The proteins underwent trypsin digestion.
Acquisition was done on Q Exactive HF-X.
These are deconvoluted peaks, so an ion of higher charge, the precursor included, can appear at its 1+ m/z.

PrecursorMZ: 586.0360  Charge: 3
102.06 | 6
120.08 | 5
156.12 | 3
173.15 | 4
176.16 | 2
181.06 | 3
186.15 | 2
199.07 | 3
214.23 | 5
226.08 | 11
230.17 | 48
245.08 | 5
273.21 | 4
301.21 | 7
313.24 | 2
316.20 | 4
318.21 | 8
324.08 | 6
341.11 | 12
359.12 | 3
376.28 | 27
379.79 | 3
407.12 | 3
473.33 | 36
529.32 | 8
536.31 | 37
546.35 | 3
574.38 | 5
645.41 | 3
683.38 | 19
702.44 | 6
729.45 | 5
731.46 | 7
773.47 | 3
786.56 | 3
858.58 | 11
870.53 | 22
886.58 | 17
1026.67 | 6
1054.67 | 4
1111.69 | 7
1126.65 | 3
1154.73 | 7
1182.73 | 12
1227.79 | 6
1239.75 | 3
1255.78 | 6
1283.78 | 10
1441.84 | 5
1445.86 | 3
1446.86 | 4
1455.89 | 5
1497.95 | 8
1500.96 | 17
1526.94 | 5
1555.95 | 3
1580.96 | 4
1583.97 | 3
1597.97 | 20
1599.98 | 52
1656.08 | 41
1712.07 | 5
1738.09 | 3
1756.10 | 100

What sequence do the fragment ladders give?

Precursor (3+) at m/z 586.0360: neutral mass 1755.086 Da.

y ions, from the C-terminus, starting at water plus a proton (19.018):
y1 376.28: +357.26 = K(+229.16)
y2 473.33: +97.05 = P
y3 574.38: +101.05 = T
y4 645.41: +71.03 = A
y5 702.44: +57.03 = G
y6 773.47: +71.03 = A
y7 870.53: +97.06 = P
y8 1227.79: +357.26 = K(+229.16)
y(n) 1455.89: +228.10 = perhaps D + L/I, or E + V, or M + P, or N + N (order unknown)
From the last y ion to the intact peptide (MH+): 300.20 = A with the terminal +229.16

b series (read from the N-terminus; start 1.007, a proton):
b1 301.21: +300.20 = A with the terminal +229.16
b(n) 529.32: +228.11 = perhaps D + L/I, or E + V, or M + P (order unknown)
b(n) 886.58: +357.26 = K(+229.16)
b(n) 1054.67: +168.09 = perhaps A + P (order unknown)
b(n) 1111.69: +57.02 = G
b(n) 1182.73: +71.04 = A
b(n) 1283.78: +101.05 = T
Spacing between the final b ion and MH+ minus water: 454.30 = perhaps K(+229.16) + P (order unknown)

That gives (+229.16)-A[gap 228.11]K(+229.16)PAGATPK(+229.16); these steps do not settle the rest.

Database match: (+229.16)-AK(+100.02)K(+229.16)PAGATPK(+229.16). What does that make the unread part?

228.11 Da is K(+100.02), whose residues add up to 228.111.
Calculated mass 1755.086 Da; observed 1755.086 Da.

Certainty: 90%
Peak identities:
- 376.28: y(1)+
- 473.33: y(2)+
- 574.38: y(3)+
- 645.41: y(4)+
- 702.44: y(5)+
- 773.47: y(6)+
- 870.53: y(7)+
- 1227.79: y(8)+
- 1455.89: y(9)+
- 301.21: b(1)+
- 529.32: b(2)+
- 886.58: b(3)+
- 1054.67: b(5)+
- 1111.69: b(6)+
- 1182.73: b(7)+
- 1283.78: b(8)+
- 273.21: a(1)+
- 858.58: a(3)+
- 1026.67: a(5)+
- 1154.73: a(7)+
- 1255.78: a(8)+
- 1756.10: prec+
- 230.17: whole tag